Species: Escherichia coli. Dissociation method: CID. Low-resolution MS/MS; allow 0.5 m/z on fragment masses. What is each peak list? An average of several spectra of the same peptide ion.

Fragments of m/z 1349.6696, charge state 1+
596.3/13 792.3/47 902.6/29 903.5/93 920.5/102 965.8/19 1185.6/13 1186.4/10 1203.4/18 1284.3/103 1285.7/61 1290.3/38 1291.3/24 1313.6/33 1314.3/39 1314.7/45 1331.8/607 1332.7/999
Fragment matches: y7 (792.3); y8 (920.5); y8-NH3 (903.5); precursor-H2O (1331.8); precursor-NH3 (1332.7)
ID: QSVDQPVQTGYK, probable
PTMs: none
Elemental formula: C58H92N16O21
Theoretical neutral mass: 1348.6623 Da
Explained intensity: 81%
Bond coverage: 2 of 11
Source protein: ATP synthase subunit alpha (atpA, P0ABB0)
Protein's organism: Escherichia coli
Residues the ladder does not order: Q1-D4, P6-K12